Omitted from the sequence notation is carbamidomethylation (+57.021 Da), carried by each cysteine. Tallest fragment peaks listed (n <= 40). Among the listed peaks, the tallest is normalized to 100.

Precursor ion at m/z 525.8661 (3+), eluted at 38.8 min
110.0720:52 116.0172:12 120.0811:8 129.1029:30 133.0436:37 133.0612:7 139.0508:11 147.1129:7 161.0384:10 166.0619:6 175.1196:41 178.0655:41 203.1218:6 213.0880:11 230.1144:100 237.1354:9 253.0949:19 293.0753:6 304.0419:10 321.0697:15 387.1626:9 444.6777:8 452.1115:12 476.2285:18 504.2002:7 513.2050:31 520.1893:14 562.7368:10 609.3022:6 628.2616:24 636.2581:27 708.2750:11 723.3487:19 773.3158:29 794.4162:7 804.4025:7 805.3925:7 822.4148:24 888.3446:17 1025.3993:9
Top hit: CCMVHDHCWDR
Estimated probability: 99%
Matched intensity: 55%
Bonds covered: 9 of 10
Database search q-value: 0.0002
Protein: Phospholipase A2-like central domain-containing protein (NEMVEDRAFT_v1g29089, A7RYD8)
Protein's organism: Nematostella vectensis
Measured neutral mass: 1574.576 Da
Stretches of unproven order: W9-D10
Identified fragments: immonium H (110.07), a1 (133.04), y1 (175.12), internal VH (237.14), internal HD (253.09), a2 (293.08), b2 (321.07), y5^2+ (387.16), y6^2+ (444.68), b3 (452.11), y3 (476.23), y7-18^2+ (504.20), y7^2+ (513.21), parent-17^3+ (520.19), y8^2+ (562.74), y9^2+ (628.26), y4 (636.26), y10^2+ (708.28), y5 (773.32), y6 (888.34), y7 (1025.40)

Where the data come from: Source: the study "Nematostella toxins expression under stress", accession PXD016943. The biological source of the sample is Nematostella vectensis. Sample details: material: whole polyps (3 females pooled); strain: North Carolina population; treatment: control (20 °C, normal conditions). enzyme=trypsin. Spectra were recorded on Q Exactive using HCD fragmentation.